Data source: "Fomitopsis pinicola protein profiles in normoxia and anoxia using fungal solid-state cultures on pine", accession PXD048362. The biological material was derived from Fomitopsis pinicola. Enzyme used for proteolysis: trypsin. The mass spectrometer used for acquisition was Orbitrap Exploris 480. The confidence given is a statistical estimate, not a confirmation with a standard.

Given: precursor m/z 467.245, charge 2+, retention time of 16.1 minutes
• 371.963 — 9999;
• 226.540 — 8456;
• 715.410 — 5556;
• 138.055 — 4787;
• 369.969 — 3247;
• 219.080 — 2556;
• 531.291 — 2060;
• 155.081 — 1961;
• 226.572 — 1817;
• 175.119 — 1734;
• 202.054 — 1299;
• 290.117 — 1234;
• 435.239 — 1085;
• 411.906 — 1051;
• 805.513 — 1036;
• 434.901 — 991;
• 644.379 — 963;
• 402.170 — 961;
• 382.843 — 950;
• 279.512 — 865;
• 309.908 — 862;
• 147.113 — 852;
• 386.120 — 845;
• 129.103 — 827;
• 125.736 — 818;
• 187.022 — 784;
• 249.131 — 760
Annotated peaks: {"y1 +R": 175.119, "y4 +VQE": 531.291, "y5 +I": 644.379, "y6 +A": 715.410, "b2 +AM(+15.99)": 219.080, "b3 +A": 290.117, "b2-CH4SO": 155.081}
Putative peptide: AM(+15.99)AIVQER
ID confidence: 0.99
Other candidates: -
Elemental formula: C38H68N12O13S | Intensity explained: 28% | Cleavages seen: 4 of 7 | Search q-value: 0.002 | Residues the ladder does not order: A1-M2, V5-E7